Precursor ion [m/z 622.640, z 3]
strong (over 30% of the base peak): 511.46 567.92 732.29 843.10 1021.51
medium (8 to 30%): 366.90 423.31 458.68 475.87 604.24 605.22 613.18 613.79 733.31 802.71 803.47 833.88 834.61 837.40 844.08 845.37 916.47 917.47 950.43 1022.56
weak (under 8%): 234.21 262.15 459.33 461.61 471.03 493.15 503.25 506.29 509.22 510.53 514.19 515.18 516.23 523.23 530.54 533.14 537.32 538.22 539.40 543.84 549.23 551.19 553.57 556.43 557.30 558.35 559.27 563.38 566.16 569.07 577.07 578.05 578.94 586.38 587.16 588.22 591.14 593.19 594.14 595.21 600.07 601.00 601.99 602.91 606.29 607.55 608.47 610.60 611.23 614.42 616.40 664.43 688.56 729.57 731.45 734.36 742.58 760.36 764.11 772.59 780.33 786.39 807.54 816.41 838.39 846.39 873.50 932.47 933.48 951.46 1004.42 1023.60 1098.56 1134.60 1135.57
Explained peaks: {"732.29": "y(7)", "366.90": "y(7)^2", "845.37": "y(8)", "423.31": "y(8)^2", "916.47": "y(9)", "458.68": "y(9)^2", "802.71": "y(15)^2", "262.15": "b(2)", "538.22": "b(4)", "780.33": "b(6)", "837.40": "b(7)", "950.43": "b(8)", "475.87": "b(8)^2", "1021.51": "b(9)", "511.46": "b(9)^2", "1134.60": "b(10)", "567.92": "b(10)^2", "843.10": "b(16)^2", "833.88": "b(16)-H2O^2", "733.31": "y(7)+i", "838.39": "b(7)+i", "846.39": "y(8)+i", "917.47": "y(9)+i", "951.46": "b(8)+i", "1022.56": "b(9)+i", "1135.57": "b(10)+i"}
Call: NFFELEGIAIPHGTSAY
Confidence in the match: confident
Chemical formula: C87H124N20O26
Theoretical neutral mass: 1864.8996 Da
Intensity explained: 59%
Bond coverage: 8 of 16
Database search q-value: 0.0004
Precursor neutral mass: 1864.898 Da
Peptide ends: one end was not made by the enzyme

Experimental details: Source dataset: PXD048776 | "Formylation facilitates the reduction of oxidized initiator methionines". This one is from Escherichia coli. Conditions of this sample: method: C18 nanoLC, Orbitrap Fusion Lumos, positive mode, DDA CID. Enzyme used for proteolysis: trypsin. Fragmentation mode: CID. Fragments were measured at unit resolution, so match them within 0.5 m/z.